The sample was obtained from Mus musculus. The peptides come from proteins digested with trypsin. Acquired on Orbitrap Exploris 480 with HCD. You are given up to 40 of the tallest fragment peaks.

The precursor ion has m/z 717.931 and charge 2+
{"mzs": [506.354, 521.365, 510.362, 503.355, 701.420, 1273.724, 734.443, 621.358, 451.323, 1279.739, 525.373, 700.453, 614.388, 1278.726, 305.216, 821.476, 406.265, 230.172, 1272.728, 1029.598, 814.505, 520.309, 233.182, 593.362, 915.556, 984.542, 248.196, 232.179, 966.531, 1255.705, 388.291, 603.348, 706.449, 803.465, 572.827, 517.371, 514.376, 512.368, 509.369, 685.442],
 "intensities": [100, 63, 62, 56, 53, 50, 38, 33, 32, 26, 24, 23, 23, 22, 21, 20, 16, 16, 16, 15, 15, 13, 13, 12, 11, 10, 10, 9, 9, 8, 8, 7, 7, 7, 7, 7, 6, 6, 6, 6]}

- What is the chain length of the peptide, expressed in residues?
  Residues: 7.

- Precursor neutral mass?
  That works out to 1433.847 Da: (m/z − 1.00728) × 2.

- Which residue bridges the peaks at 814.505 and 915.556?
  Spacing 101.051 -> threonine (T), residue mass 101.048.

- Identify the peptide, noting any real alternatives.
  [TMTpro]-TNTISYK[TMTpro]
Est. probability: 99%

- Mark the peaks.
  [(305.216, "intact tag"), (406.265, "b1"), (451.323, "y1"), (520.309, "b2"), (593.362, "a3"), (603.348, "b3-H2O"), (614.388, "y2"), (621.358, "b3"), (701.420, "y3"), (706.449, "a4"), (734.443, "b4"), (803.465, "b5-H2O"), (814.505, "y4"), (821.476, "b5"), (915.556, "y5"), (966.531, "b6-H2O"), (984.542, "b6"), (1029.598, "y6")]

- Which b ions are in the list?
  b1, b2, b3, b4, b5 and b6.

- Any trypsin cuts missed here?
  None present.

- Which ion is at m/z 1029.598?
  The ion y6 accounts for m/z 1029.598: the last 6 residues (NTISYK), charge 1+.

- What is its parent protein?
  DENN domain containing 4A (Dennd4a, E9Q8V6), residues 203 to 209.